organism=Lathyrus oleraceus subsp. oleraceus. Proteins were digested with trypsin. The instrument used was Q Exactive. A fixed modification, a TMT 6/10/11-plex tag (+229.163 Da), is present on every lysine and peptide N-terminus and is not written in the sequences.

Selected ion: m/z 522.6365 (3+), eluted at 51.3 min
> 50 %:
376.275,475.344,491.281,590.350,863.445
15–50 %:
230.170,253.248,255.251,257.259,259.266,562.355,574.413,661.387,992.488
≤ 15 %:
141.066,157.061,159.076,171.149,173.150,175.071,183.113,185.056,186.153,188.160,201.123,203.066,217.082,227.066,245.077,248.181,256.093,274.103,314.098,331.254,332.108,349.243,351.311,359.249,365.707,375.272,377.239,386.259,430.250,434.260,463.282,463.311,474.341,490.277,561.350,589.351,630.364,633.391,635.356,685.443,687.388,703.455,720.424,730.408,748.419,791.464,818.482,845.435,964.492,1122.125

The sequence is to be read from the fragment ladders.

The precursor is at m/z 522.6365, its charge is 3+, and its neutral mass is 1564.888 Da.

In the y series, reading runs from the C-terminus and begins at water plus a proton (19.018):
y1 376.275: +357.257 = K(+229.16)
y2 475.344: +99.069 = V
y3 574.413: +99.069 = V
y4 703.455: +129.042 = E
y5 818.482: +115.027 = D
From the final y ion to the full peptide (MH+): 747.41 = an open gap

The b series is read from the N-terminus and starts from a proton (1.007):
b1 377.239: +376.232 = F with the terminal +229.16
b2 434.260: +57.021 = G
b3 491.281: +57.021 = G
b4 590.350: +99.069 = V
b5 661.387: +71.037 = A
b6 748.419: +87.032 = S
b7 863.445: +115.026 = D
b8 992.488: +129.043 = E
From the last b ion up to MH+ less water: 555.40 = an open gap

matched_peptide = FGGVASDEVVK; calculated_mass = 1564.887 Da.

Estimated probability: 0.99
Identified fragments:
141.066  int. AS-H2O
159.076  int. AS
175.071  int. SD-CO
185.056  int. SD-H2O
203.066  int. SD
217.082  int. DE-CO
227.066  int. DE-H2O
230.170  tag ion
245.077  int. DE
256.093  int. ASD-H2O
274.103  int. ASD
314.098  int. SDE-H2O
332.108  int. SDE
349.243  a1
359.249  y1-NH3
376.275  y1
377.239  b1
434.260  b2
463.282  a3
475.344  y2
491.281  b3
562.355  a4
574.413  y3
590.350  b4
633.391  a5
661.387  b5
685.443  y4-H2O
703.455  y4
720.424  a6
730.408  b6-H2O
748.419  b6
818.482  y5
845.435  b7-H2O
863.445  b7
964.492  a8
992.488  b8